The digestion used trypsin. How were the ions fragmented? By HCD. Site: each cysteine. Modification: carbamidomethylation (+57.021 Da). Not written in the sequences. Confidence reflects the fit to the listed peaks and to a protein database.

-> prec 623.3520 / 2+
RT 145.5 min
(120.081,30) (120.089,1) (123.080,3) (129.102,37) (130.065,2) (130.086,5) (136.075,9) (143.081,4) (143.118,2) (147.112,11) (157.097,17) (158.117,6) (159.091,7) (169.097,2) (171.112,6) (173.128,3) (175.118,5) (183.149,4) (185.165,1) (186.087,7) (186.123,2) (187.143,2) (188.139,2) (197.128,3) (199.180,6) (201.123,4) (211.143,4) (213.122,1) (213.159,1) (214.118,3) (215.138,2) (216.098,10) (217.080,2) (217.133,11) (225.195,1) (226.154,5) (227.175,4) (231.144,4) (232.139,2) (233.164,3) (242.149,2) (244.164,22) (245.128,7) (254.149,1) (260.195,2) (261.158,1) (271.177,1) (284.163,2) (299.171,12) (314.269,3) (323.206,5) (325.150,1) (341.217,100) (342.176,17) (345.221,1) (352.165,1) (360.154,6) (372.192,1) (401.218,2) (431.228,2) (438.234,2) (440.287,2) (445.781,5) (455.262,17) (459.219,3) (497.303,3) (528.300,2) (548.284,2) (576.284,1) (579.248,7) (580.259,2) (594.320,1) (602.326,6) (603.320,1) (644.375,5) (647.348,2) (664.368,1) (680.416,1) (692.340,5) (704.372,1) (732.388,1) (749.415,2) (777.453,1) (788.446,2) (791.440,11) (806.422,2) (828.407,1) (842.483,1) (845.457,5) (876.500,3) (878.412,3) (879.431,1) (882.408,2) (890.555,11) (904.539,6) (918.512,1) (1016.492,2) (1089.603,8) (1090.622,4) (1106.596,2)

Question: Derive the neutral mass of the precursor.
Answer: Neutral mass = 2 × (m/z − 1.00728) = 1244.689 Da.

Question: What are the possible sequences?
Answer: [Carbamyl]-IGQLFFGVPPK - near certain

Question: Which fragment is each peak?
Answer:
imm. F 120.08
a1 129.10
y1-NH3 130.09
y1 147.11
b1 157.10
GQ internal 186.09
a2 186.12
VP internal 197.13
b2 214.12
y2-H2O 226.15
LF-CO internal 233.16
QL internal 242.15
y2 244.16
GVP internal 254.15
LF internal 261.16
GQL internal 299.17
y3-H2O 323.21
b3-NH3 325.15
y3 341.22
b3 342.18
FFG internal 352.17
FGVP internal 401.22
b4-NH3 438.23
y4 440.29
b4 455.26
y5 497.30
b5 602.33
y6 644.38
y7 791.44
b7 806.42
y10 1089.60

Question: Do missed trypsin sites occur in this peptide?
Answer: None present.

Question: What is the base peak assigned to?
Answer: The identity of the m/z 341.217 peak is y3: the last 3 residues (PPK), charge 1+.